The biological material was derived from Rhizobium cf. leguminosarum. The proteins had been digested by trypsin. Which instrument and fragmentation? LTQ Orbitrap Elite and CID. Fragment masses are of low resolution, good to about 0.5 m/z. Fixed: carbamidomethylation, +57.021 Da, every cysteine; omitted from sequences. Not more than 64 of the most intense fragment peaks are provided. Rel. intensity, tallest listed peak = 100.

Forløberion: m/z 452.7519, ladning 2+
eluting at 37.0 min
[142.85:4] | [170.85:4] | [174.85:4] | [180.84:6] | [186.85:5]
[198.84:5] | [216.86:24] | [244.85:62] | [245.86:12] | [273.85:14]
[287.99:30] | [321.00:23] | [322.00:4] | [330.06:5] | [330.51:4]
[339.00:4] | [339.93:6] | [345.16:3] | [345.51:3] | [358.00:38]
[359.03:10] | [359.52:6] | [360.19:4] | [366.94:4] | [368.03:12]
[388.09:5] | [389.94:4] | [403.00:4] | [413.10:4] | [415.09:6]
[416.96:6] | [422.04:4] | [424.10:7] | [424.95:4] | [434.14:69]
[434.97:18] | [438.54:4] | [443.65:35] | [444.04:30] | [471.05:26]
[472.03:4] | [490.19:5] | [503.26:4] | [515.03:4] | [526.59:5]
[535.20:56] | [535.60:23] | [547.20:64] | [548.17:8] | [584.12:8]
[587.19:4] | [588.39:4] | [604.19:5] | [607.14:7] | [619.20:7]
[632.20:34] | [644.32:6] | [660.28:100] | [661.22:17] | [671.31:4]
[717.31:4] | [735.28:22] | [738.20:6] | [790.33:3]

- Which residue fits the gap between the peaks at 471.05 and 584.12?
  The interval measures 113.07 and matches leucine or isoleucine (L/I), residue mass 113.08.

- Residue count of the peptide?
  Its length is 8 residues.

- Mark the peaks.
  y3+ 321.00, y4+ 434.14, y5+ 547.20, y6+ 660.28, b2+ 244.85, b3+ 358.00, b4+ 471.05, b5+ 584.12, b6+ 671.31, b3-H2O+ 339.93, a2+ 216.86, a3+ 330.06, prec-H2O++ 443.65, b3+ isotope 359.03, y4+ isotope 434.97, b4+ isotope 472.03, y5+ isotope 548.17, y6+ isotope 661.22

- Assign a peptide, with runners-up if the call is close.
  DELIISSK (99%)

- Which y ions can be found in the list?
  y3, y4, y5 and y6.

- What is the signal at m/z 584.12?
  The ion observed at m/z 584.12 is b5+. It represents the first 5 residues (DELII), charge 1+.